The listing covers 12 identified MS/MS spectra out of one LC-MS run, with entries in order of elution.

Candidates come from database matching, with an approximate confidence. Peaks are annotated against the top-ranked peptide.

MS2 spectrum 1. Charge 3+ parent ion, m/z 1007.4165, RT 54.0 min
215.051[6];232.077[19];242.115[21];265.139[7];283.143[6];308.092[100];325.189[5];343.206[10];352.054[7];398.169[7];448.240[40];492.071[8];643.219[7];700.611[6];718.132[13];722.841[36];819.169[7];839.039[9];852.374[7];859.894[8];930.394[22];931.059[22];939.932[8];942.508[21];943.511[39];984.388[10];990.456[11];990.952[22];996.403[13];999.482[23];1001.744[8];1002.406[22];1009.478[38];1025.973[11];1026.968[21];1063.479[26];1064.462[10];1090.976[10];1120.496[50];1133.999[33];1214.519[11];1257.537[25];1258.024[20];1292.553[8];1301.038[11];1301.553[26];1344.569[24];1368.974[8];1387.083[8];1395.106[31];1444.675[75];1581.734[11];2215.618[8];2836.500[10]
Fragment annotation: 448.240 (y3 +C[+57.0215]IR) | 1063.479 (y9) | 1120.496 (y10 +G) | 1444.675 (y13 +PQV) | 722.841 (y13^2+) | 1581.734 (y14 +H) | 859.894 (y15^2+ +H) | 939.932 (y16^2+ +C[+57.0215]) | 990.456 (y17^2+ +T) | 1025.973 (y18^2+ +A) | 1133.999 (y20^2+ +SE) | 1257.537 (y22^2+ +SC[+57.0215]) | 1301.038 (y23^2+ +S) | 1344.569 (y24^2+ +S) | 1395.106 (y25^2+ +T) | 930.394 (y25^3+) | 232.077 (b2 +AC[+57.0215]) | 1292.553 (y23-NH3^2+) | 1001.744 (prec-NH3^3+) | 325.189 (internal PQV) | 990.952 (y17^2+ isotope)
Possible sequences:
- AC[+57.0215]TSSSC[+57.0215]SEATC[+57.0215]HHPQVGPAC[+57.0215]TADC[+57.0215]IR	0.90

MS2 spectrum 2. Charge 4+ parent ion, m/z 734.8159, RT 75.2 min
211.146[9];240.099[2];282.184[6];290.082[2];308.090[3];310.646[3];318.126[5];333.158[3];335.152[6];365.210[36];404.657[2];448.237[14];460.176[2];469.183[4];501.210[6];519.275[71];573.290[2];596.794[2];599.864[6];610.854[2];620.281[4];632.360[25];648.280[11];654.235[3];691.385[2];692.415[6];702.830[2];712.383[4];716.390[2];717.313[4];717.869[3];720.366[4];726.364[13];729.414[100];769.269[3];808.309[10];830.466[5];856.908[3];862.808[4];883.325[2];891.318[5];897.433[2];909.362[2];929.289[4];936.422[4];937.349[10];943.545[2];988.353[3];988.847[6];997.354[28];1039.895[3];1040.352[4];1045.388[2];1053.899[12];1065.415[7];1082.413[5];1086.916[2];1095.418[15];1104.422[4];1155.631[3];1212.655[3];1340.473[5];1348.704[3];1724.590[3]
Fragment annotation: 335.152 (y2 +C[+57.0215]R) | 448.237 (y3 +I) | 519.275 (y4 +A) | 632.360 (y5 +I) | 729.414 (y6 +P) | 365.210 (y6^2+) | 830.466 (y7 +T) | 943.545 (y8 +L) | 1155.631 (y10 +PD) | 1212.655 (y11 +G) | 936.422 (y16^2+) | 501.210 (b5) | 648.280 (b6 +F) | 808.309 (b7 +C[+57.0215]) | 404.657 (b7^2+) | 937.349 (b8 +E) | 469.183 (b8^2+) | 1065.415 (b9 +Q) | 1340.473 (b11 +C[+57.0215]D) | 1724.590 (b14 +C[+57.0215]SH) | 862.808 (b14^2+) | 891.318 (b15^2+ +G) | 997.354 (b17^2+ +PD) | 1053.899 (b18^2+ +L) | 1104.422 (b19^2+ +T) | 318.126 (y2-NH3) | 712.383 (y6-NH3) | 460.176 (b8-H2O^2+) | 988.353 (b17-H2O^2+) | 988.847 (b17-NH3^2+) | 1045.388 (b18-NH3^2+) | 1095.418 (b19-H2O^2+) | 620.281 (a6) | 909.362 (a8) | 211.146 (internal PI) | 282.184 (internal PIA) | 290.082 (internal C[+57.0215]E)
Possible sequences:
- GGDRDFC[+57.0215]EQC[+57.0215]DC[+57.0215]SHGPDLTPIAIC[+57.0215]R	0.99

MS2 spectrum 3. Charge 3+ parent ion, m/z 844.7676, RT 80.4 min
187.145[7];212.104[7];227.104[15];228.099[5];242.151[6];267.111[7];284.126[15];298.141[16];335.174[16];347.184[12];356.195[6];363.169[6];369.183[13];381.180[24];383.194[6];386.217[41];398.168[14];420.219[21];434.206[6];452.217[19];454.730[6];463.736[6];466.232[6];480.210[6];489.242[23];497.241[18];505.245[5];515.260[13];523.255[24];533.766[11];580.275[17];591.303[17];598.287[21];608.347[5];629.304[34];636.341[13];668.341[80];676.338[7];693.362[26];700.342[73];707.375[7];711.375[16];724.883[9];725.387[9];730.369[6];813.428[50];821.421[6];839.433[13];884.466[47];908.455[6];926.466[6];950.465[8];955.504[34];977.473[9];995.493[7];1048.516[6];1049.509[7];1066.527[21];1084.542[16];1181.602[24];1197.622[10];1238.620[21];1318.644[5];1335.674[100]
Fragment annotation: 386.217 (y3 +PNR) | 515.260 (y4 +E) | 629.304 (y5 +N) | 700.342 (y6 +A) | 813.428 (y7 +I) | 884.466 (y8 +A) | 955.504 (y9 +A) | 1181.602 (y11 +PE) | 591.303 (y11^2+) | 1238.620 (y12 +G) | 1335.674 (y13 +P) | 668.341 (y13^2+) | 724.883 (y14^2+ +L) | 212.104 (b2 +NP) | 398.168 (b4 +AD) | 497.241 (b5 +V) | 598.287 (b6 +T) | 711.375 (b7 +I) | 839.433 (b8 +Q) | 926.466 (b9 +S) | 1084.542 (b11 +SA) | 1197.622 (b12 +L) | 533.766 (y10-H2O^2+) | 1318.644 (y13-NH3) | 480.210 (b5-NH3) | 580.275 (b6-H2O) | 693.362 (b7-H2O) | 821.421 (b8-H2O) | 908.455 (b9-H2O) | 995.493 (b10-H2O) | 1066.527 (b11-H2O) | 227.104 (internal PE) | 242.151 (internal IQ) | 284.126 (internal PAD) | 298.141 (internal PEA) | 381.180 (internal PGPE) | 383.194 (internal PADV) | 452.217 (internal PGPEA) | 523.255 (internal PGPEAA) | 725.387 (y14^2+ isotope)
Possible sequences:
- NPADVTIQSSALPGPEAAIANEPNR	0.99

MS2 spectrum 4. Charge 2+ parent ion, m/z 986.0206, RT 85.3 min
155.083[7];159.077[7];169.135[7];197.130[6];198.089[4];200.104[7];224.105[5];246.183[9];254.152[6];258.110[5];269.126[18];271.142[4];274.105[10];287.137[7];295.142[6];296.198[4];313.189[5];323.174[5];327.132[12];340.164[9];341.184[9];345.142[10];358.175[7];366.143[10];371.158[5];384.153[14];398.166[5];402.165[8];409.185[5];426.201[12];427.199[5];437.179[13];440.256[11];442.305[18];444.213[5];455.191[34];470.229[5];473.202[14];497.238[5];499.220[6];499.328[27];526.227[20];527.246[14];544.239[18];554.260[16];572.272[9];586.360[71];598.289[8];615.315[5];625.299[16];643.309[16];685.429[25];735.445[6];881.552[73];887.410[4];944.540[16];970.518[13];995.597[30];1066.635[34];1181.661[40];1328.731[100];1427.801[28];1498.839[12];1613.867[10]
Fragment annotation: 246.183 (y2 +VK) | 442.305 (y4 +PV) | 499.328 (y5 +G) | 586.360 (y6 +S) | 685.429 (y7 +V) | 881.552 (y9 +PV) | 995.597 (y10 +N) | 1066.635 (y11 +A) | 1181.661 (y12 +D) | 1328.731 (y13 +F) | 1427.801 (y14 +V) | 1498.839 (y15 +A) | 1613.867 (y16 +D) | 200.104 (b3 +AGA) | 287.137 (b4 +S) | 358.175 (b5 +A) | 473.202 (b6 +D) | 544.239 (b7 +A) | 643.309 (b8 +V) | 269.126 (b4-H2O) | 340.164 (b5-H2O) | 455.191 (b6-H2O) | 526.227 (b7-H2O) | 625.299 (b8-H2O) | 615.315 (a8) | 155.083 (internal GP) | 159.077 (internal AS) | 169.135 (internal PV-CO) | 197.130 (internal PV) | 254.152 (internal GPV) | 258.110 (internal ADA) | 274.105 (internal SAD) | 296.198 (internal PVV) | 341.184 (internal VSGP) | 345.142 (internal ASAD) | 440.256 (internal PVVSG)
Possible sequences:
- AGASADAVFDANPVVSGPVVK	0.99

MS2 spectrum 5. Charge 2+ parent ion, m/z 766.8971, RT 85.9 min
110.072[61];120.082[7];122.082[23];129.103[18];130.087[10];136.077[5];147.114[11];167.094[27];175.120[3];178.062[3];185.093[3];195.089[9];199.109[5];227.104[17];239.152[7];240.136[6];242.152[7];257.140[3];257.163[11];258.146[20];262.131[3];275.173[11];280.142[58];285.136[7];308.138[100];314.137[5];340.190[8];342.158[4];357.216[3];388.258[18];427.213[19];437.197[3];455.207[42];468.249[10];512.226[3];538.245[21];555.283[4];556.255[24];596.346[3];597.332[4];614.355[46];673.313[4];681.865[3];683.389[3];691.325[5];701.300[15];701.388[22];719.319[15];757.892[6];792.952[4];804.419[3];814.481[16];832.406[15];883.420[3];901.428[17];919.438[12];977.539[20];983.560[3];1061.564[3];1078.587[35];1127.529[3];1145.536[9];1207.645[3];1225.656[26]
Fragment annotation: 147.114 (y1 +K) | 275.173 (y2 +Q) | 388.258 (y3 +L) | 614.355 (y5 +PE) | 701.388 (y6 +S) | 977.539 (y8 +YL) | 1078.587 (y9 +T) | 1225.656 (y10 +F) | 681.865 (y11^2+ +H) | 308.138 (b3 +[+42.0106]-AGH) | 455.207 (b4 +F) | 556.255 (b5 +T) | 719.319 (b6 +Y) | 832.406 (b7 +L) | 919.438 (b8 +S) | 1145.536 (b10 +PE) | 129.103 (y1-H2O) | 130.087 (y1-NH3) | 257.163 (y2-H2O) | 258.146 (y2-NH3) | 596.346 (y5-H2O) | 597.332 (y5-NH3) | 1061.564 (y9-NH3) | 1207.645 (y10-H2O) | 437.197 (b4-H2O) | 538.245 (b5-H2O) | 901.428 (b8-H2O) | 1127.529 (b10-H2O) | 280.142 (a3) | 427.213 (a4) | 691.325 (a6) | 757.892 (prec-H2O^2+) | 167.094 (internal GH-CO) | 185.093 (internal SP) | 195.089 (internal GH) | 199.109 (internal PE-CO) | 227.104 (internal PE) | 242.152 (internal LQ) | 257.140 (internal HF-CO) | 285.136 (internal HF) | 314.137 (internal SPE) | 340.190 (internal PEL) | 342.158 (internal GHF) | 468.249 (internal PELQ) | 110.072 (immonium H) | 120.082 (immonium F) | 136.077 (immonium Y)
Possible sequences:
- [+42.0106]-AGHFTYLSPELQK	0.99

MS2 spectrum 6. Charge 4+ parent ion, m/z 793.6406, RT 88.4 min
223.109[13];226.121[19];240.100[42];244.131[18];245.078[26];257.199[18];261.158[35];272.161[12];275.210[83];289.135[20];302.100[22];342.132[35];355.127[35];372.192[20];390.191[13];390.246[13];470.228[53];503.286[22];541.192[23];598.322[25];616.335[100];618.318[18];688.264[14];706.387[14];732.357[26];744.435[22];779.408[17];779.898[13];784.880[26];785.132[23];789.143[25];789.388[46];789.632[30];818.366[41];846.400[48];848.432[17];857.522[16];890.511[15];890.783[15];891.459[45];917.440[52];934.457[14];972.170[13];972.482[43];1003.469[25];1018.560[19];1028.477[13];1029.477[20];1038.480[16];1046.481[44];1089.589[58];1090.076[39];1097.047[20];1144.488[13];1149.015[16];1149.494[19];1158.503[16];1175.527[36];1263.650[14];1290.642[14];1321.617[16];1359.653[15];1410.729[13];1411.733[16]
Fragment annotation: 275.210 (y2 +KK) | 616.335 (y5 +PED) | 744.435 (y6 +K) | 857.522 (y7 +I) | 1263.650 (y10 +NYE) | 1410.729 (y11 +F) | 779.408 (y12^2+ +F) | 891.459 (y14^2+ +SH) | 1089.589 (y18^2+) | 890.783 (y22^3+) | 257.199 (y2-H2O) | 598.322 (y5-H2O) | 240.100 (b2-H2O) | 355.127 (b3-H2O) | 541.192 (b5-H2O) | 688.264 (b6-H2O) | 1149.015 (b19-H2O^2+) | 1149.494 (b19-NH3^2+) | 789.143 (prec-H2O^4+) | 789.388 (prec-NH3^4+) | 302.100 (internal DEG) | 342.132 (internal PED) | 470.228 (internal KPED) | 789.632 (prec-NH3^4+ isotope) | 1411.733 (y11 isotope)
Possible sequences:
- EQDEGFC[+57.0215]KPSIVSHFFNYEIKPEDKK	0.90

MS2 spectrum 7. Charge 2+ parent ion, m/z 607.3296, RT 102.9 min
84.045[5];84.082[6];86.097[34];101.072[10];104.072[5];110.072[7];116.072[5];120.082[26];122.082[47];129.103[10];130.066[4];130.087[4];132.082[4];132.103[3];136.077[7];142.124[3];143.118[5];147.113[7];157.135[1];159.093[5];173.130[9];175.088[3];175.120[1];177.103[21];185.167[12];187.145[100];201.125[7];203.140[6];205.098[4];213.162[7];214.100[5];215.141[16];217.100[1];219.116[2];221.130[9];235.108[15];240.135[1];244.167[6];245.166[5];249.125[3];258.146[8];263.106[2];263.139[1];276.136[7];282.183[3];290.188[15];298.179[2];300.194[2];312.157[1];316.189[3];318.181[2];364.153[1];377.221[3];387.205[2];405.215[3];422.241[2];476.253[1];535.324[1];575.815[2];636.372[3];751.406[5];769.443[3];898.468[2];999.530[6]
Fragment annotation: 147.113 (y1 +K) | 422.241 (y3 +FQ) | 535.324 (y4 +L) | 636.372 (y5 +T) | 751.406 (y6 +D) | 898.468 (y7 +F) | 999.530 (y8 +T) | 215.141 (b2 +TI) | 316.189 (b3 +T) | 129.103 (y1-H2O) | 130.087 (y1-NH3) | 258.146 (y2-NH3) | 405.215 (y3-NH3) | 298.179 (b3-H2O) | 187.145 (a2) | 221.130 (internal TF-CO) | 235.108 (internal FD-CO) | 249.125 (internal TF) | 263.106 (internal FD) | 276.136 (internal FQ) | 364.153 (internal TFD) | 84.045 (immonium Q-NH3) | 84.082 (immonium K-NH3) | 86.097 (immonium L/I) | 101.072 (immonium Q) | 120.082 (immonium F)
Possible sequences:
- TITFDTLFQK	0.99

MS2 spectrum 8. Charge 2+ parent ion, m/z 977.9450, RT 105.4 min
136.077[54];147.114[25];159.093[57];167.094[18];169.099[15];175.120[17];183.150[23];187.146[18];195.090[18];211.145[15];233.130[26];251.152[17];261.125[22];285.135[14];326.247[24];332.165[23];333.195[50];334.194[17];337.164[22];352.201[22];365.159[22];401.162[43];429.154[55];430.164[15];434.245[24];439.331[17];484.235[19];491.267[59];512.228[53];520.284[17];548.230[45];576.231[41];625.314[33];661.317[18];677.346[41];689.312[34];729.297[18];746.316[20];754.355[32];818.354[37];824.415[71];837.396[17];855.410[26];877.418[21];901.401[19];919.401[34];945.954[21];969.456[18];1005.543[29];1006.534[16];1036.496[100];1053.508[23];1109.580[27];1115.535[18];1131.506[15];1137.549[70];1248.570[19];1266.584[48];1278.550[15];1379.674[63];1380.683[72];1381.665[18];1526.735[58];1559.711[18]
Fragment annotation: 147.114 (y1 +K) | 333.195 (y2 +W) | 434.245 (y3 +T) | 491.267 (y4 +G) | 677.346 (y5 +W) | 824.415 (y6 +F) | 1036.496 (y8 +PD) | 1137.549 (y9 +T) | 1266.584 (y10 +E) | 1379.674 (y11 +L) | 1526.735 (y12 +F) | 429.154 (b4) | 576.231 (b5 +F) | 689.312 (b6 +L) | 818.354 (b7 +E) | 919.401 (b8 +T) | 1131.506 (b10 +PD) | 1278.550 (b11 +F) | 1248.570 (y10-H2O) | 365.159 (b4-CH4SO) | 512.228 (b5-CH4SO) | 625.314 (b6-CH4SO) | 754.355 (b7-CH4SO) | 855.410 (b8-CH4SO) | 901.401 (b8-H2O) | 401.162 (a4) | 548.230 (a5) | 661.317 (a6) | 945.954 (prec-CH4SO^2+) | 969.456 (prec-NH3^2+) | 167.094 (internal GH-CO) | 195.090 (internal GH) | 285.135 (internal HF) | 159.093 (immonium W) | 1380.683 (y11 isotope)
Possible sequences:
- M[+15.9949]SGHFLETPDFWGTWK	0.85
- other	0.15

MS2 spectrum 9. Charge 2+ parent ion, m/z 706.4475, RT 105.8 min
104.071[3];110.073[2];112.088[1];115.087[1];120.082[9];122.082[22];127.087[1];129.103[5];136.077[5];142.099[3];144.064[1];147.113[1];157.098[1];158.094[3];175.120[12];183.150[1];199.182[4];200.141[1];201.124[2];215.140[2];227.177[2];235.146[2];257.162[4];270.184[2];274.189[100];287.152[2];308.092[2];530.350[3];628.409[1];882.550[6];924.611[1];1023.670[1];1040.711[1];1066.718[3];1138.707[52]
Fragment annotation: 175.120 (y1 +R) | 274.189 (y2 +V) | 882.550 (y8) | 227.177 (b2 +LL) | 530.350 (b4 +FR) | 924.611 (b8) | 1023.670 (b9 +V) | 1138.707 (b10 +D) | 158.094 (y1-NH3) | 257.162 (y2-NH3) | 199.182 (a2) | 112.088 (immonium R-NH3) | 120.082 (immonium F)
Possible sequences:
- LLFRPIALVDVR	0.99

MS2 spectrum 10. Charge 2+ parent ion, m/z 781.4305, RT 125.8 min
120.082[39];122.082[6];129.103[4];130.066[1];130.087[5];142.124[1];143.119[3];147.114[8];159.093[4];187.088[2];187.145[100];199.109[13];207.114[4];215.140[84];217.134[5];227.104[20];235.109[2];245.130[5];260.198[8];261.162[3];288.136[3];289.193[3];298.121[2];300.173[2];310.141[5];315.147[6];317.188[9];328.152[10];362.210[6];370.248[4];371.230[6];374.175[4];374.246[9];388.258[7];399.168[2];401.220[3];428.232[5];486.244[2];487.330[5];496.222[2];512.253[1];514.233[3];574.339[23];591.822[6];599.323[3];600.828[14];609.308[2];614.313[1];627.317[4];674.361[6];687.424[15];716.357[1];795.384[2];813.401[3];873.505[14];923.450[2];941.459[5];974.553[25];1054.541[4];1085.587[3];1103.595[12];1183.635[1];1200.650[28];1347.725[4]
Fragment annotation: 147.114 (y1 +K) | 260.198 (y2 +I) | 388.258 (y3 +Q) | 574.339 (y4 +W) | 687.424 (y5 +L) | 873.505 (y6 +W) | 974.553 (y7 +T) | 1103.595 (y8 +E) | 1200.650 (y9 +P) | 600.828 (y9^2+) | 1347.725 (y10 +F) | 674.361 (y10^2+) | 215.140 (b2 +TL) | 362.210 (b3 +F) | 129.103 (y1-H2O) | 130.087 (y1-NH3) | 370.248 (y3-H2O) | 371.230 (y3-NH3) | 1085.587 (y8-H2O) | 591.822 (y9-H2O^2+) | 187.145 (a2) | 199.109 (internal PE-CO) | 217.134 (internal FP-CO) | 227.104 (internal PE) | 245.130 (internal FP) | 261.162 (internal LF) | 288.136 (internal TW) | 300.173 (internal WL) | 310.141 (internal PET-H2O) | 315.147 (internal WQ) | 328.152 (internal PET) | 374.175 (internal FPE) | 401.220 (internal TWL) | 428.232 (internal LWQ) | 514.233 (internal PETW) | 614.313 (internal WLWQ) | 627.317 (internal PETWL) | 813.401 (internal PETWLW) | 120.082 (immonium F) | 159.093 (immonium W)
Possible sequences:
- TLFPETWLWQIK	0.99

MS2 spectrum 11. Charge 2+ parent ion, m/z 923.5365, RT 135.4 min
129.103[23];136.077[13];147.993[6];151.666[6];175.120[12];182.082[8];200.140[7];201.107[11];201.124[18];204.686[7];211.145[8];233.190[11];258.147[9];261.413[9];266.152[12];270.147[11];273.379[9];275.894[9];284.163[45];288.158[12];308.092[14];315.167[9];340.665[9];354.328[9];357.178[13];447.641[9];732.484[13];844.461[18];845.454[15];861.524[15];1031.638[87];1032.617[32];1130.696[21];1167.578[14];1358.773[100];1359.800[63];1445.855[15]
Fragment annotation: 175.120 (y1 +R) | 732.484 (y6) | 861.524 (y7 +E) | 1031.638 (y9 +GL) | 1130.696 (y10 +V) | 1358.773 (y12 +PM) | 201.124 (b2 +IS) | 284.163 (b3-H2O) | 270.147 (internal STV-H2O) | 288.158 (internal STV)
Possible sequences:
- ISTVSPMVGLEVVFLVR	0.90

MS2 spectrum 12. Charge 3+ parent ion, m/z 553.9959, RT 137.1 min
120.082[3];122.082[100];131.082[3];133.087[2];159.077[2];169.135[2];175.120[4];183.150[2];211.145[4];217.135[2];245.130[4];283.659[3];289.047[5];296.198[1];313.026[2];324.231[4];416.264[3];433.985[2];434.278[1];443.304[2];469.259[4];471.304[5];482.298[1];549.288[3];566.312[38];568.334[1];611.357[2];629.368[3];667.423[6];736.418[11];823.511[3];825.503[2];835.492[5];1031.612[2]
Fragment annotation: 175.120 (y1 +R) | 469.259 (y3 +FF) | 566.312 (y4 +P) | 283.659 (y4^2+) | 736.418 (y6 +GI) | 835.492 (y7 +V) | 1031.612 (y9 +PV) | 159.077 (b2 +AS) | 482.298 (b5 +PLL) | 629.368 (b6 +F) | 549.288 (y4-NH3) | 611.357 (b6-H2O) | 131.082 (a2) | 296.198 (internal PVV) | 324.231 (internal PLL) | 667.423 (internal PLLFPV) | 120.082 (immonium F)
Possible sequences:
- ASPLLFPVVGIPFFR	0.99

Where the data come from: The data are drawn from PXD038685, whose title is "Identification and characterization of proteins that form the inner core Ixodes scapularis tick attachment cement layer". Species listed for the study: Ixodes scapularis and Oryctolagus cuniculus. Sample details: extract: urea protein extract, trypsin digest. Proteins were subjected to digestion with trypsin. The peptides were measured on Q Exactive HF.